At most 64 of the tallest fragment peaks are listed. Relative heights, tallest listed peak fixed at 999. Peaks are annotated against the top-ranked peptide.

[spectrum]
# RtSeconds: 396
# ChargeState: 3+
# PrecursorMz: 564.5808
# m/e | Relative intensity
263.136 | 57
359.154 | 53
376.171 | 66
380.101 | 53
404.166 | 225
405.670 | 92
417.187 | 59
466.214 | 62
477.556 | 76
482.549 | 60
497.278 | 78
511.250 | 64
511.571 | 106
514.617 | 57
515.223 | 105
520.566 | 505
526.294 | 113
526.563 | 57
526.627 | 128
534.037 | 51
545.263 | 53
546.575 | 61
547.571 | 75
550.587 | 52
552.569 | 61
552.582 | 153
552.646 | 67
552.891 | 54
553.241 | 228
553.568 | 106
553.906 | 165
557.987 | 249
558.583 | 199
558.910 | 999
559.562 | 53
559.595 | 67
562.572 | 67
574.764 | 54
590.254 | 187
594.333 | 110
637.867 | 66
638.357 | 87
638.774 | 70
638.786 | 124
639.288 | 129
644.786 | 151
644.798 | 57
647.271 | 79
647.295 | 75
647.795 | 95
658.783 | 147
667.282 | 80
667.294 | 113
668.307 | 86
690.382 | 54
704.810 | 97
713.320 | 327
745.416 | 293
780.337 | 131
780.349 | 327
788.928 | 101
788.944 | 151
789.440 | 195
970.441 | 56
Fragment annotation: 359.154 = y3, 376.171 = a3, 404.166 = b3, 405.670 = b6²⁺, 558.583 = precursor-H2O³⁺, 558.910 = precursor-NH3³⁺, 590.254 = b4, 638.786 = b10²⁺, 639.288 = b10²⁺ 13C, 644.786 = y11²⁺, 647.271 = b5, 658.783 = b11-NH3²⁺, 667.282 = y6, 667.294 = b11²⁺, 704.810 = y12-NH3²⁺, 713.320 = y12²⁺, 780.337 = b13²⁺
Putative peptide: (ac)-SHHWGYSKHNGPEN 0.99
Formula: C74H98N24O23
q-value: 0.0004
Neutral mass: 1690.721 Da

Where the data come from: Source organism: Mus musculus. Experimental condition: material: liver; extract: endogenous peptide extract. Data were acquired on peptides that had not been treated with a protease. Analysis was carried out on timsTOF HT.